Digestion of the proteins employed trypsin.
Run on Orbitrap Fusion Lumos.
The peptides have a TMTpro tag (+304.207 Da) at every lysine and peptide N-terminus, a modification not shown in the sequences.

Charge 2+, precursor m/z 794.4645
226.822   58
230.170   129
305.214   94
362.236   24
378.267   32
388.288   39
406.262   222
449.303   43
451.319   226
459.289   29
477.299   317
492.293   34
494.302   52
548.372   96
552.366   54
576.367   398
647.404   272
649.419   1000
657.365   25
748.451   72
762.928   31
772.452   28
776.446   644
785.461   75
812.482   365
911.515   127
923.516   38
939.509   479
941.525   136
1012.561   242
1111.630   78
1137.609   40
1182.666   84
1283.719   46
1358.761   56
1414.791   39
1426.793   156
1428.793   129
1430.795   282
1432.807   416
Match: TAVAEYPTK - near certain, 99%
Calculated mass: 1586.9165 Da
Precursor mass error: -1.3 ppm
Intensity explained: 77%
Cleavages seen: 8 of 8
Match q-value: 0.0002
Order taken from the database: none
Marked peaks:
451.319,y1
552.366,y2
649.419,y3
812.482,y4
941.525,y5
1012.561,y6
1111.630,y7
1182.666,y8
406.262,b1
477.299,b2
576.367,b3
647.404,b4
776.446,b5
939.509,b6
1137.609,b8
923.516,y5-18
459.289,b2-18
378.267,a1
449.303,a2
548.372,a3
748.451,a5
911.515,a6
785.461,prec-18^2+
305.214,whole tag